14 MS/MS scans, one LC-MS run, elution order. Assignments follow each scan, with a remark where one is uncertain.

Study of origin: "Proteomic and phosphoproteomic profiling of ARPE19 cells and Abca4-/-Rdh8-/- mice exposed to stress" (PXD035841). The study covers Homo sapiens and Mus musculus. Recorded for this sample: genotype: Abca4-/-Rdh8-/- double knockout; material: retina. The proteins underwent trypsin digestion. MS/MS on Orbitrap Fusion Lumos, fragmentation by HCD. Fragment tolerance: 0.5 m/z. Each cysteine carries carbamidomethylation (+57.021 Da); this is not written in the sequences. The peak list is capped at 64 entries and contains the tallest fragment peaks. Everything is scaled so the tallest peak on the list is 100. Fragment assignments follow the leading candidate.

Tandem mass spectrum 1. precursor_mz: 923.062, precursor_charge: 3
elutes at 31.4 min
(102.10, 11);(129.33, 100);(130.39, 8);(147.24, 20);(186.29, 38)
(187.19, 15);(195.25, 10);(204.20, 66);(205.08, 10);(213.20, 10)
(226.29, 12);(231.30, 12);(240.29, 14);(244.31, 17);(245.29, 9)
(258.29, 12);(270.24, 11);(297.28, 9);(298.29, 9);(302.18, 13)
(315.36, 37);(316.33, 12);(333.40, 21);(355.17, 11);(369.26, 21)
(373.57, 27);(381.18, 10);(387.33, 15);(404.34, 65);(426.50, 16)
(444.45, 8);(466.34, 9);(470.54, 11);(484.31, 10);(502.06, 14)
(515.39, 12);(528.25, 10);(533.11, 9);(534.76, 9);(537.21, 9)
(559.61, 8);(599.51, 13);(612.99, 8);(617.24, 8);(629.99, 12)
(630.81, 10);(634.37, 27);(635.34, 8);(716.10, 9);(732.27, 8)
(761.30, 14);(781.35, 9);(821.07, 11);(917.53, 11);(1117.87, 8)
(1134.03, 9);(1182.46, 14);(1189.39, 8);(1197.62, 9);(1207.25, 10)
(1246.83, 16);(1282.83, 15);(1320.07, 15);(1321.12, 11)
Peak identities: y1 147.24, y2 204.20, y3 333.40, y4 404.34, y6 634.37, y21^2 1134.03, y24^2 1320.07, b2 244.31, b10^2 559.61, b11 1246.83, b23^2 1282.83, y1-H2O 129.33, y2-H2O 186.29, y4-NH3 387.33, y6-NH3 617.24, b2-H2O 226.29, b4-NH3 484.31, y3-H2O or b5^2 315.36, y6+i 635.34
Best match: KDEQEGETEAEGKEEQ(deam)EGETEAEGK
Confidence: toss-up, 55%
Other contenders: KDEQEGETEAEGKEEQEGETEAEGK as its M+1 isotope, long shot, 15%; KDEQ(deam)EGETEAEGKEEQEGETEAEGK, long shot, 15%

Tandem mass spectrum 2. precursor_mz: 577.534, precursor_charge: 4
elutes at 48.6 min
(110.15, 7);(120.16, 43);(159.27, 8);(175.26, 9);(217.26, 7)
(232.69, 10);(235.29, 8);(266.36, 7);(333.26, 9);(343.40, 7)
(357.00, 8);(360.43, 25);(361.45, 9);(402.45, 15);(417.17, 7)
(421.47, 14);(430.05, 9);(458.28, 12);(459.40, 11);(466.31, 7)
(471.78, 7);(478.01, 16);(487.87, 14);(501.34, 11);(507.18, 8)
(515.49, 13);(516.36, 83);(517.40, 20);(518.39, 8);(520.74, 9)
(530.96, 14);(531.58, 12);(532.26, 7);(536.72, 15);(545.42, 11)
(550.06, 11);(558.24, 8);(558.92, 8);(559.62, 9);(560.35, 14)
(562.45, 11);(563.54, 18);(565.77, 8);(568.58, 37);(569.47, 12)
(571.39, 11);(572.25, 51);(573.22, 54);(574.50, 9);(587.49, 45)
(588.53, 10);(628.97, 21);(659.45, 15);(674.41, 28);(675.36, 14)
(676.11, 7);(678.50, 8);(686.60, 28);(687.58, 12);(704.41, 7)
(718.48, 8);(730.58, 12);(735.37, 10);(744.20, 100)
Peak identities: y1 175.26, y3 360.43, y5 516.36, y6 587.49, y7 674.41, b6^2 357.00, b7^2 421.47, b8^2 471.78, b9^2 515.49, b10^2 572.25, b11^2 628.97, b12^2 686.60, b13^2 744.20, b10-H2O^2 563.54, prec-H2O^4 573.22, immonium H 110.15, immonium F 120.16, y3+i 361.45, y5+i 517.40, y6+i 588.53, y7+i 675.36
Best match: RLTGFHETSNIN(deam)DFSAGVANR
Confidence: likely, 75%
Other contenders: RLTGFHETSN(deam)INDFSAGVANR, long shot, 15%

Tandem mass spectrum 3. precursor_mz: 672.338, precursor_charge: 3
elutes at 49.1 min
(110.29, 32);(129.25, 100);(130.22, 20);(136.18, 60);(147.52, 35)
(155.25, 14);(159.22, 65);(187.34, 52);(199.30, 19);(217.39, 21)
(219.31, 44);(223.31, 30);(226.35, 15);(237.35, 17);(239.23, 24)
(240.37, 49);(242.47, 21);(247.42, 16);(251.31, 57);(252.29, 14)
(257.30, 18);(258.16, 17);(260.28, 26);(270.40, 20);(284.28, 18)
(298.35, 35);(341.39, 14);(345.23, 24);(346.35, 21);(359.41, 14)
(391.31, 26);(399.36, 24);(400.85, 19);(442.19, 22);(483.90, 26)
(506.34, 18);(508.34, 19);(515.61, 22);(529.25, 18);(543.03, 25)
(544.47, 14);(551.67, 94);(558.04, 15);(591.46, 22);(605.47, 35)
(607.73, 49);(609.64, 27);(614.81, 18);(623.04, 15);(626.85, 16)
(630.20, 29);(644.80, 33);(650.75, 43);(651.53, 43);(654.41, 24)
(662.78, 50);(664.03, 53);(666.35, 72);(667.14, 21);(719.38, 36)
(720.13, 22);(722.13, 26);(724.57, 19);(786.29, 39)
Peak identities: y2 260.28, y3 391.31, y4 506.34, y5 605.47, y6 719.38, y10^2 609.64, y12^2 722.13, y13^2 786.29, b2 187.34, b7^2 399.36, y1-H2O 129.25, a2 159.22, prec-H2O^3 666.35, immonium Y 136.18
Best match: VSEQKPQATYYNVDMLK as its M+1 isotope
Confidence: very likely, 85%
Chemical formula: C89H140N22O29S
Bonds covered: 9 of 16

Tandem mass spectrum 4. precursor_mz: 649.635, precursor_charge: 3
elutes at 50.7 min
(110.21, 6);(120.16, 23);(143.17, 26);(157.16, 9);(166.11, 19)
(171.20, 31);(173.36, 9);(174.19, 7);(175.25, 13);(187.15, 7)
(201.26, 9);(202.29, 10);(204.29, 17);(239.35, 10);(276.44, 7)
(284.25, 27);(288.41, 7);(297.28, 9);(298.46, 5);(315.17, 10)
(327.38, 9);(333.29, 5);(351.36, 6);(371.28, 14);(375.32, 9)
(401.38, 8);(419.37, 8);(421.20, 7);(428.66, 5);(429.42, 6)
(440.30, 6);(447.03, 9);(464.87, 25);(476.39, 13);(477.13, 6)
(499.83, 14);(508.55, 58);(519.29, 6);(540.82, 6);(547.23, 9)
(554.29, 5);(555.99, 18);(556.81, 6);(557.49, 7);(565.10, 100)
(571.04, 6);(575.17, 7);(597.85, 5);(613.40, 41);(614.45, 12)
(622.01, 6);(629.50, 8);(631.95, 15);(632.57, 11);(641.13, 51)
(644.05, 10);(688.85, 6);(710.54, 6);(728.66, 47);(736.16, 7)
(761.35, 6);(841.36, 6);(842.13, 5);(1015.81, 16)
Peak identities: y2 204.29, y3 333.29, y5 477.13, y5^2 239.35, y12^2 631.95, b2 201.26, b6 557.49, b9^2 464.87, b10^2 508.55, b11^2 565.10, b12^2 613.40, b14^2 736.16, y2-NH3 187.15, y3-H2O 315.17, y6-NH3 575.17
Best match: AEVGISQKDSNPEDSGEGK
Confidence: very likely, 95%
Chemical formula: C78H127N23O35
Bonds covered: 10 of 18

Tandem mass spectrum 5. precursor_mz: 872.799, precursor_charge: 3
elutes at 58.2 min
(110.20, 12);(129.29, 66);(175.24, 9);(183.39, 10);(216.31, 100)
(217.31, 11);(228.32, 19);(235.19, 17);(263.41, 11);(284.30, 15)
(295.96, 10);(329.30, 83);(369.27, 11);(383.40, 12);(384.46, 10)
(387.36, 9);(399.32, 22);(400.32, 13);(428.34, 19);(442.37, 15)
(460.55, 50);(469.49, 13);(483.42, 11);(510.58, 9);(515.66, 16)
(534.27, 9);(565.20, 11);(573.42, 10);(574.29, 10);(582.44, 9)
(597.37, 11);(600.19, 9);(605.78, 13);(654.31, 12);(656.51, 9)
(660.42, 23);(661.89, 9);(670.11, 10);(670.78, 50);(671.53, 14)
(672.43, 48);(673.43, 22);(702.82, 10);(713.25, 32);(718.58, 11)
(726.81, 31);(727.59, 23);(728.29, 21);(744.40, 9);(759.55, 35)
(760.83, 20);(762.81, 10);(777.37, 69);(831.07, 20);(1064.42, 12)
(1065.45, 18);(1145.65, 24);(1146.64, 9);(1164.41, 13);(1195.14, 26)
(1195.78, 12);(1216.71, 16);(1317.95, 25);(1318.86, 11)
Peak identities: y1 175.24, y4 460.55, y6 672.43, y7 759.55, y11^2 582.44, y22^2 1195.14, b2 228.32, b3 329.30, b12^2 670.78, y4-H2O 442.37, y11-H2O 1145.65, b4-NH3 399.32, b13-H2O^2 718.58, b14^2 or b22^3 777.37, immonium H 110.20, y6+i 673.43, y11-H2O+i 1146.64
Best match: KVTSVVFHPSQ(deam)ELVFSASPDATIR
Confidence: long shot, 30%
Other contenders: KVTSVVFHPSQELVFSASPDATIR as its M+1 isotope, long shot, 10%

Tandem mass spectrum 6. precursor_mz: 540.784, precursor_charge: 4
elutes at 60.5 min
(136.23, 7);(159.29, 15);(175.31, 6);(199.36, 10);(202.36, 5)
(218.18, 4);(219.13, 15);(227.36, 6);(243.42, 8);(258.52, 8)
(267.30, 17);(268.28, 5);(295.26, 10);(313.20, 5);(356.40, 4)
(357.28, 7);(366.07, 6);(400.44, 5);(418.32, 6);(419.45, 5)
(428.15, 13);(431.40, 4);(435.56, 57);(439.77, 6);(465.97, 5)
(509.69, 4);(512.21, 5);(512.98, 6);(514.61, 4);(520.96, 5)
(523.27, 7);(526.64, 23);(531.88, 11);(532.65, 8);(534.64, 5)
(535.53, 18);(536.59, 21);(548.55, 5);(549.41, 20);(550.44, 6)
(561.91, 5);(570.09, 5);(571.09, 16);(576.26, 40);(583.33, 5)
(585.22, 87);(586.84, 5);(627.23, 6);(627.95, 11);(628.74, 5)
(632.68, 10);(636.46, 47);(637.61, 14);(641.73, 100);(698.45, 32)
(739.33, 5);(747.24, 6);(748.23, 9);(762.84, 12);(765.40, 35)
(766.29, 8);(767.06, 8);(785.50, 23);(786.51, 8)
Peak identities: no ion series assigned
Best match: none found

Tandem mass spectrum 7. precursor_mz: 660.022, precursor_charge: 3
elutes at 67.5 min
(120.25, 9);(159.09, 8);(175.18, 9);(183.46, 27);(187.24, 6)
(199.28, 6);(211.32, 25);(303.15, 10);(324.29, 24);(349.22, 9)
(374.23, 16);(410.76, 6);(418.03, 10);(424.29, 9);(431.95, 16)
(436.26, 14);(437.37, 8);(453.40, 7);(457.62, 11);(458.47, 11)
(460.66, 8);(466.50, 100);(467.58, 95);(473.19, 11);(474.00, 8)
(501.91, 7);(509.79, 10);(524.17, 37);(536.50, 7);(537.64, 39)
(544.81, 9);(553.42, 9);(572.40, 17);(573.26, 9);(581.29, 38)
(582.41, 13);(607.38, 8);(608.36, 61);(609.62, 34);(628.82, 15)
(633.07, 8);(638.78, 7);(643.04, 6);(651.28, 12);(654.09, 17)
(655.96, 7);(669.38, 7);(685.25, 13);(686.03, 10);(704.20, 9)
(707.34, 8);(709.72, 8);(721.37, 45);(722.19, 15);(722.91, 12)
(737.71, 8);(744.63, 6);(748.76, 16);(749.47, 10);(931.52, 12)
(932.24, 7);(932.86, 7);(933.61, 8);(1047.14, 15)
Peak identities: y1 175.18, y3 349.22, y4 436.26, y6 608.36, y7 721.37, y8^2 418.03, y9 931.52, y9^2 466.50, b5 581.29, b8^2 431.95, b9 933.61, b10^2 524.17, b11^2 572.40, b12^2 628.82, a3 303.15, prec-H2O^3 654.09, b5+i 582.41, y7+i 722.19
Best match: SQDHIPLAALPLLATSSSR as its M+1 isotope
Confidence: likely, 65%
Other contenders: SQ(deam)DHIPLAALPLLATSSSR, long shot, 15%

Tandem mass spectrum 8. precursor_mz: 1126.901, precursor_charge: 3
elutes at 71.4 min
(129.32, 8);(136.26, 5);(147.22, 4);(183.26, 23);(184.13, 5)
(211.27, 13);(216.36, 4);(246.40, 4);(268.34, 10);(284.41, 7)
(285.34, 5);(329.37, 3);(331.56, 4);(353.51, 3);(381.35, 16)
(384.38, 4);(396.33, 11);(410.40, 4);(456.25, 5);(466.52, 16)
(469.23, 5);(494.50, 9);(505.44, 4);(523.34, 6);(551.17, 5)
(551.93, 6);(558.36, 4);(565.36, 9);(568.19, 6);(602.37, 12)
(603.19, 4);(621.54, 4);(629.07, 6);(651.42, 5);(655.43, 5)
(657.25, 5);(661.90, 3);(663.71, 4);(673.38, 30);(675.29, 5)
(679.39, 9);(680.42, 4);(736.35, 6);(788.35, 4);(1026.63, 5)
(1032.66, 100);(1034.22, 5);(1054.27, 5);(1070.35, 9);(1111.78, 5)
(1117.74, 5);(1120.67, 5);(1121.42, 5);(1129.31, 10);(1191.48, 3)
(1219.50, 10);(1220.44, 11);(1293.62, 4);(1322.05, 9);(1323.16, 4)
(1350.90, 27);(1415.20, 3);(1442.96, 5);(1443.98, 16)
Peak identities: y1 147.22, y2 246.40, y4 505.44, y5 602.37, y6 673.38, y7 788.35, y12^2 629.07, y23^2 1220.44, y24^2 1293.62, y25^2 1322.05, y26^2 1350.90, y30^3 1032.66, y31^3 1070.35, b3 284.41, b4 381.35, b5 494.50, b7 679.39, b8 736.35, y6-H2O 655.43, a5 or y9^2 466.52, immonium Y 136.26, y5+i 603.19, b7+i 680.42
Best match: LGLPIGQGGFGCIYLADTN(deam)SSKPVGSDAPCVVK
Confidence: long shot, 20%
Other contenders: LGLPIGQGGFGCIYLADTNSSKPVGSDAPCVVK as its M+1 isotope, long shot, 10%

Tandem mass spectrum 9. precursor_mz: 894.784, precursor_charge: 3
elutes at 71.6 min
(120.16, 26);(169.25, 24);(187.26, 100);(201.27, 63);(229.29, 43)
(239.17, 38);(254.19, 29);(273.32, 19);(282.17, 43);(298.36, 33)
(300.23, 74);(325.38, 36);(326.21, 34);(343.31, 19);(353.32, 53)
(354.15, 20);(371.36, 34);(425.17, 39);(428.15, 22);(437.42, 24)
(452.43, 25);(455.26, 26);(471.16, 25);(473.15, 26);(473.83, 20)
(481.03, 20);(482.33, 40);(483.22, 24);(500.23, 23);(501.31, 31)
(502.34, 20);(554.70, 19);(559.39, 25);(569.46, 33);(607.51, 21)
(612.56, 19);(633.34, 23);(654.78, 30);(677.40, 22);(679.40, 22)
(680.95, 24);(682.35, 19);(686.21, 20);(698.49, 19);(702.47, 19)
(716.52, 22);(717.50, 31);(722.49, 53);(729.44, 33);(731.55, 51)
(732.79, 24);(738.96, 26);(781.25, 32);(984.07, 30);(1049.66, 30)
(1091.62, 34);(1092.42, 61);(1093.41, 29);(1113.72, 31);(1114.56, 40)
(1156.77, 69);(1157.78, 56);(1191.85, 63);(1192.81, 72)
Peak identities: y6 677.40, y8^2 452.43, y10 1113.72, y19^2 1091.62, y21^2 1191.85, b2 187.26, b3 300.23, b4 371.36, b5 500.23, b7 716.52, b2-H2O 169.25, b4-H2O 353.32, b5-H2O 482.33, b7-H2O 698.49, a4 343.31, a6 559.39, immonium F 120.16
Best match: EGLAESEPMICHTLPLPEGFQVVK as its M+1 isotope
Confidence: very likely, 90%
Chemical formula: C119H189N29O37S2
Bonds covered: 8 of 23

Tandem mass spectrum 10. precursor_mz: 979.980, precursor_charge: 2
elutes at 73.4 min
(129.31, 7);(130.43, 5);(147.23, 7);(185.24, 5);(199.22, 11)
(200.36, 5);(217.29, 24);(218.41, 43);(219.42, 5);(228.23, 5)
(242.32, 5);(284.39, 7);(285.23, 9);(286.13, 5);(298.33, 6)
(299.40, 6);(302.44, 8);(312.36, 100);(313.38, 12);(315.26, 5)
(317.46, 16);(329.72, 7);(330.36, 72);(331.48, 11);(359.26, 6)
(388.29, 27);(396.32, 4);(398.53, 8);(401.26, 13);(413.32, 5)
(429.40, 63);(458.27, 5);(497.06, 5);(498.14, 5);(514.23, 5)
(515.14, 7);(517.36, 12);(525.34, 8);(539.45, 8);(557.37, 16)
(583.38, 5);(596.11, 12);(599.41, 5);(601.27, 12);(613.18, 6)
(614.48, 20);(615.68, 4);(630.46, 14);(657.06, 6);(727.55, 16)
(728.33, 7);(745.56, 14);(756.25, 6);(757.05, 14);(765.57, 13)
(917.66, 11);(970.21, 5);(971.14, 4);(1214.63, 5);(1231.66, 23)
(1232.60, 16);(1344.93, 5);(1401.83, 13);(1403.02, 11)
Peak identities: y1 147.23, y2 218.41, y3 317.46, y4 388.29, y5 517.36, y6 630.46, y7 745.56, y9 917.66, y12 1231.66, y13 1344.93, y14 1401.83, y15^2 765.57, b2 217.29, b3 330.36, b4 429.40, b5 557.37, b6 614.48, b7 727.55, y1-H2O 129.31, y3-H2O 299.40, y12-NH3 1214.63, b2-H2O 199.22, b3-H2O 312.36, b5-H2O 539.45, a3 302.44, a4 401.26, y12+i 1232.60, y14+i 1403.02
Best match: DTLVQGLNEAGDDLEAVAK as its M+1 isotope
Confidence: toss-up, 50%
Other contenders: DTLVQGLN(deam)EAGDDLEAVAK, long shot, 35%

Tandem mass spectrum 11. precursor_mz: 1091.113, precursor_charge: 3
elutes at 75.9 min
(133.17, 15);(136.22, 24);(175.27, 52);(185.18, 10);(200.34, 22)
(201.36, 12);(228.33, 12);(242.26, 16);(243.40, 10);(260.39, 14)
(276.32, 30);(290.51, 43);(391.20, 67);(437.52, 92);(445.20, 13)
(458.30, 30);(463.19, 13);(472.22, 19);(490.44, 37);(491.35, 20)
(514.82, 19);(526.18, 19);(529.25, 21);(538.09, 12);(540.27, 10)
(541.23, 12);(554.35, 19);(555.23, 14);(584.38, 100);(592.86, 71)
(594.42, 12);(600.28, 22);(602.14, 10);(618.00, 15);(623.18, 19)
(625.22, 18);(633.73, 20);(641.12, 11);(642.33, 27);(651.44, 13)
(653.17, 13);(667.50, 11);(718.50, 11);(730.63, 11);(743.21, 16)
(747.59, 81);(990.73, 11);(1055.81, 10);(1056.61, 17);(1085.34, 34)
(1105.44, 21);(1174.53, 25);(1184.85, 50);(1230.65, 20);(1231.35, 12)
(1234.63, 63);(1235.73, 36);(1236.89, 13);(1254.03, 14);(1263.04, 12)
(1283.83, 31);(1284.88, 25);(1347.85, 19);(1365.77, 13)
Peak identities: y1 175.27, y2 290.51, y3 437.52, y4 584.38, y5 747.59, y7 990.73, y8 1105.44, y9 1234.63, y9^2 618.00, y10 1347.85, b2 276.32, b9 1056.61, b10 1184.85, b10^2 592.86, b11 1283.83, y5-NH3 730.63, immonium Y 136.22, y9+i 1235.73, b11+i 1284.88
Best match: DCNTHDSLLQVCDDYSLEDNEYFFDR as its M+1 isotope
Confidence: very likely, 85%
Chemical formula: C138H196N36O53S2
Bonds covered: 13 of 25

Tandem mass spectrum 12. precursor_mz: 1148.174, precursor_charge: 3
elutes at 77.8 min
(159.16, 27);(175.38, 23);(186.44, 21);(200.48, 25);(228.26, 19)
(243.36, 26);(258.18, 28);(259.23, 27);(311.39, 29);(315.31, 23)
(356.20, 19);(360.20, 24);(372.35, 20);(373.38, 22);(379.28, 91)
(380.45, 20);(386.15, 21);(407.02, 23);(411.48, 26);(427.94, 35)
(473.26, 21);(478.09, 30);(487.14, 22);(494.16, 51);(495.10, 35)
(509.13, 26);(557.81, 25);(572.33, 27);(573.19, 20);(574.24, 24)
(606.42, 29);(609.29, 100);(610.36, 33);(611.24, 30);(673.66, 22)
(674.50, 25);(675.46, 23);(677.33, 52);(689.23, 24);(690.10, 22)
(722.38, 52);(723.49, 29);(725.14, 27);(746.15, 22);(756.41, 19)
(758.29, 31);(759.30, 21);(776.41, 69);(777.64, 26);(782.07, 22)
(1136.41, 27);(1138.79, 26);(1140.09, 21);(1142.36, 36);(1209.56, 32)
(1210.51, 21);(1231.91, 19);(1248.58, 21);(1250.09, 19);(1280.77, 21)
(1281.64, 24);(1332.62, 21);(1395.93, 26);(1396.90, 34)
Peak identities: y3 379.28, y4 494.16, y5 609.29, y6 722.38, y10 1209.56, b3 315.31, b5 606.42, b6 677.33, b7 776.41, b11 1248.58, b13^2 725.14, b14^2 782.07, y3+i 380.45, y5+i 610.36, y6+i 723.49, y10+i 1210.51
Best match: KADYQAVDDEIEANIEEIDANEEDIDDGFR as its M+1 isotope
Confidence: toss-up, 50%
Other contenders: KADYQAVDDEIEANIEEIDAN(deam)EEDIDDGFR, long shot, 25%; KADYQAVDDEIEAN(deam)IEEIDANEEDIDDGFR, long shot, 10%

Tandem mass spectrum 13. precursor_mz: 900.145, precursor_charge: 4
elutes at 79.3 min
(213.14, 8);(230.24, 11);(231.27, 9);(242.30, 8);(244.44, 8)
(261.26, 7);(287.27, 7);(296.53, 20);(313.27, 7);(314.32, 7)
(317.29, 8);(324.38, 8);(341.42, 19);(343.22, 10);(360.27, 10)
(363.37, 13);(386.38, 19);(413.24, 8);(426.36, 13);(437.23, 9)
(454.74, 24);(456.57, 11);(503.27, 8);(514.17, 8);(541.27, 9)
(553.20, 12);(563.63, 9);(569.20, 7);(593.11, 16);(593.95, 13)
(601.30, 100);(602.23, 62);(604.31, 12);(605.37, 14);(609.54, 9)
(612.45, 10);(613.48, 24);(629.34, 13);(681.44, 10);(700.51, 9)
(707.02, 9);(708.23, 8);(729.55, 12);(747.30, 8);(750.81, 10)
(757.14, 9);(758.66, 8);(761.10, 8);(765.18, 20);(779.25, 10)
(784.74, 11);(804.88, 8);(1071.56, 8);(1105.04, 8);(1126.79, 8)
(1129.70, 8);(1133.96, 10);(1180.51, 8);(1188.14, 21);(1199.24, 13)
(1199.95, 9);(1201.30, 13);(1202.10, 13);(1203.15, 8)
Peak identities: y3 363.37, y11^2 612.45, y21^2 1129.70, b4 341.42, b23^2 1188.14, y2-H2O 244.44, y7-H2O 747.30, a4 313.27
Best match: LGLGIDEDDPTVDDTSAAVTEEMPPLEGDDDTSR with a sodium ion in place of a proton (+21.982 Da) (unlocalised)
Confidence: toss-up, 40%

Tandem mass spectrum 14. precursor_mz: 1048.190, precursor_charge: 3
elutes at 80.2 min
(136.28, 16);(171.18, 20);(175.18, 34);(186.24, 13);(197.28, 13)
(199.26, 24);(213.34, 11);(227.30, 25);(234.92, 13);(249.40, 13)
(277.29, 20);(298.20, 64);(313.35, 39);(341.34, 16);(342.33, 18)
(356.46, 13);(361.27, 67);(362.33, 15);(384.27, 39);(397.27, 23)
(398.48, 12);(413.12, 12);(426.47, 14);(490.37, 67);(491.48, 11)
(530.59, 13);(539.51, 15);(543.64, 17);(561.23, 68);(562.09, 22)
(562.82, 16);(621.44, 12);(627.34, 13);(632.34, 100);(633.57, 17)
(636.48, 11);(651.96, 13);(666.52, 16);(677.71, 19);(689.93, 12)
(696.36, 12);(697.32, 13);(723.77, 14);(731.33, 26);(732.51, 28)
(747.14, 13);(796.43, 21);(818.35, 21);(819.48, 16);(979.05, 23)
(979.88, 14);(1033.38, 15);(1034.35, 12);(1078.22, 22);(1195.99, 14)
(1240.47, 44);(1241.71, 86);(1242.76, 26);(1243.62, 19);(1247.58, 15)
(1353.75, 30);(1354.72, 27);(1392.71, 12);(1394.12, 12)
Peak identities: y1 175.18, y2 361.27, y3 490.37, y4 561.23, y5 632.34, y6 731.33, y7 818.35, y9^2 539.51, y10 1240.47, y11 1353.75, b2 199.26, b3 313.35, b4 384.27, b13 1392.71, b19^2 1033.38, a2 171.18, immonium Y 136.28, y2+i 362.33, y3+i 491.48, y4+i 562.09, y11+i 1354.72
Best match: VVNAPIFHVNADDPEAVIYVCSVAAEWR as its M+1 isotope
Confidence: toss-up, 55%
Other contenders: VVNAPIFHVN(deam)ADDPEAVIYVCSVAAEWR, long shot, 35%